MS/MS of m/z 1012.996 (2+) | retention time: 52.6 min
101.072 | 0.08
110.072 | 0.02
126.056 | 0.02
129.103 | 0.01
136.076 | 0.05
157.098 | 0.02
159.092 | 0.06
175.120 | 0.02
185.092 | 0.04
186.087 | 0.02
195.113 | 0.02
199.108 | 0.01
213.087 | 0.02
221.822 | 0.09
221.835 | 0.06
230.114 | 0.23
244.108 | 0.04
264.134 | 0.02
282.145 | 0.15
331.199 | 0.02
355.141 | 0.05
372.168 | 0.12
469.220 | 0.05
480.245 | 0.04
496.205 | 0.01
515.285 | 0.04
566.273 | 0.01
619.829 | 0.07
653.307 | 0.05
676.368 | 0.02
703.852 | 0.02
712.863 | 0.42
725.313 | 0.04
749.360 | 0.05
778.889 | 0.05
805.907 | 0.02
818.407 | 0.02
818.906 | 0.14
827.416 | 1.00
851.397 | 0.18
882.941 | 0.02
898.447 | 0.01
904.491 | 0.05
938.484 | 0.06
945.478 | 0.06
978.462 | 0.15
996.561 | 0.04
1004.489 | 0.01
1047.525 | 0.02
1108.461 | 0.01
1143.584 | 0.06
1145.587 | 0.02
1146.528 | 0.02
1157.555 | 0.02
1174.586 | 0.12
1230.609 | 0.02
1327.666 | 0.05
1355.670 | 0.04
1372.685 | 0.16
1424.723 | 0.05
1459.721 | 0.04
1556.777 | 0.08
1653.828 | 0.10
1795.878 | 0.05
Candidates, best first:
#1 WGQPPSPTPVPRPPDADPN | 0.99
PTMs: none; Molecular formula: C91H133N25O28; Calculated mass: 2023.9752 Da; Matched intensity: 71%; Cleavages seen: 9 of 18; From protein: Chromodomain-helicase-DNA-binding protein 4 (CHD4, Q14839); Position in protein: 510-528; Order taken from the database: W1-G2, P7-T8, P9-V10, P11-R12, P13-D17, P18-N19
Ion assignments:
101.072 | 0.08 [immonium Q]
110.072 | 0.02 [unassigned]
126.056 | 0.02 [unassigned]
129.103 | 0.01 [unassigned]
136.076 | 0.05 [unassigned]
157.098 | 0.02 [PS-CO internal]
159.092 | 0.06 [immonium W]
175.120 | 0.02 [unassigned]
185.092 | 0.04 [PS internal]
186.087 | 0.02 [GQ internal]
195.113 | 0.02 [PP internal]
199.108 | 0.01 [PT internal]
213.087 | 0.02 [y2-NH3]
221.822 | 0.09 [unassigned]
221.835 | 0.06 [unassigned]
230.114 | 0.23 [y2]
244.108 | 0.04 [b2]
264.134 | 0.02 [PPS-H2O internal]
282.145 | 0.15 [PPS internal]
331.199 | 0.02 [unassigned]
355.141 | 0.05 [b3-NH3]
372.168 | 0.12 [b3]
469.220 | 0.05 [b4]
480.245 | 0.04 [PPSPT internal]
496.205 | 0.01 [PPDAD internal]
515.285 | 0.04 [unassigned]
566.273 | 0.01 [b5]
619.829 | 0.07 [unassigned]
653.307 | 0.05 [b6]
676.368 | 0.02 [unassigned]
703.852 | 0.02 [unassigned]
712.863 | 0.42 [unassigned]
725.313 | 0.04 [y7]
749.360 | 0.05 [unassigned]
778.889 | 0.05 [y15^2+]
805.907 | 0.02 [unassigned]
818.407 | 0.02 [y16-H2O^2+]
818.906 | 0.14 [y16-NH3^2+]
827.416 | 1.00 [y16^2+]
851.397 | 0.18 [b8]
882.941 | 0.02 [y17-NH3^2+]
898.447 | 0.01 [b17^2+]
904.491 | 0.05 [unassigned]
938.484 | 0.06 [unassigned]
945.478 | 0.06 [unassigned]
978.462 | 0.15 [y9]
996.561 | 0.04 [unassigned]
1004.489 | 0.01 [parent-NH3^2+]
1047.525 | 0.02 [b10]
1108.461 | 0.01 [unassigned]
1143.584 | 0.06 [unassigned]
1145.587 | 0.02 [unassigned]
1146.528 | 0.02 [unassigned]
1157.555 | 0.02 [y11-NH3]
1174.586 | 0.12 [y11]
1230.609 | 0.02 [unassigned]
1327.666 | 0.05 [unassigned]
1355.670 | 0.04 [y13-NH3]
1372.685 | 0.16 [y13]
1424.723 | 0.05 [unassigned]
1459.721 | 0.04 [y14]
1556.777 | 0.08 [y15]
1653.828 | 0.10 [y16]
1795.878 | 0.05 [b17]

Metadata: In terms of species, the sample is from Homo sapiens. Experimental condition: material: bladder tissue; method: LC-MS/MS, Q Exactive HF. Frag. method: HCD.